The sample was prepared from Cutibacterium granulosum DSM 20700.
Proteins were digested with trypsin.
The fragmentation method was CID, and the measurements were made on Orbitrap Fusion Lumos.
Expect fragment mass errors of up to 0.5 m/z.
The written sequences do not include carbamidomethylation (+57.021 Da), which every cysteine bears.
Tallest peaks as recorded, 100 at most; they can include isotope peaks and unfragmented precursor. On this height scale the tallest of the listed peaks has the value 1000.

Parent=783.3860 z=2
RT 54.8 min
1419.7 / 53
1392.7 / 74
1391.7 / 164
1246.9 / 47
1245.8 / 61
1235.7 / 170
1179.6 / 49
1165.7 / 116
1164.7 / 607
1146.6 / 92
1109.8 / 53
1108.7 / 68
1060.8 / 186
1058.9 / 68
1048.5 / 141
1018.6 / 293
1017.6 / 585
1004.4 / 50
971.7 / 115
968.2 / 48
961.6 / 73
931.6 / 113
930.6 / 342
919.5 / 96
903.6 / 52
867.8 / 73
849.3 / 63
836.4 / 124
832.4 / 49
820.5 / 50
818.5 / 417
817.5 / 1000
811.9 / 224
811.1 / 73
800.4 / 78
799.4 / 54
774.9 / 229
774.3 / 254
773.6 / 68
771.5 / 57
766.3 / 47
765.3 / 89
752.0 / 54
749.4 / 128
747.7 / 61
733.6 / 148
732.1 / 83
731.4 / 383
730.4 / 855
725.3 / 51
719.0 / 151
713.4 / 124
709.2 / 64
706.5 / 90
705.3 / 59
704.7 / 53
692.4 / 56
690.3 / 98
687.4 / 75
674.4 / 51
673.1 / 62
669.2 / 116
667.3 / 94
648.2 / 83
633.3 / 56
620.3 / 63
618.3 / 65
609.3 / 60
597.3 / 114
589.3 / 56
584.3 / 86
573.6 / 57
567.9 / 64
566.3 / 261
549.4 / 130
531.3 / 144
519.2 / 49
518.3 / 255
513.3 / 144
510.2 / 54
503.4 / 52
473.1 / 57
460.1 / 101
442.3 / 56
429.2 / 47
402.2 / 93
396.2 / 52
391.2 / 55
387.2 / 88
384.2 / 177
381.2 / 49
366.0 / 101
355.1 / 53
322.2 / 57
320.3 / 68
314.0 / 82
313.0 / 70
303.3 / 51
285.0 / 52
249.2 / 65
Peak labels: 518.3: y4; 633.3: y5 +D; 730.4: y6 +P; 817.5: y7 +S; 930.6: y8 +L; 1017.6: y9 +S; 1164.7: y10 +F; 1235.7: y11 +A; 402.2: b5; 549.4: b6 +F; 749.4: b8 +SL; 836.4: b9 +S; 1048.5: b11 +PD; 1419.7: b14 +YAH; 713.4: y6-NH3; 799.4: y7-H2O; 800.4: y7-NH3; 1146.6: y10-H2O; 384.2: b5-H2O; 531.3: b6-H2O; 618.3: b7-H2O; 1391.7: a14; 774.3: prec-H2O^2+; 519.2: y4 isotope; 731.4: y6 isotope; 818.5: y7 isotope; 931.6: y8 isotope; 1018.6: y9 isotope; 1165.7: y10 isotope
Top hit: ASATAFSLSPDYAHK
Estimated confidence: 99%
Molecular formula: C70H104N18O23; Precursor error: +3.4 ppm; Matched intensity: 56%; Bonds covered: 9 of 14; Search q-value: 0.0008; Observed mass: 1564.757 Da; Cleavage: one end was not made by the enzyme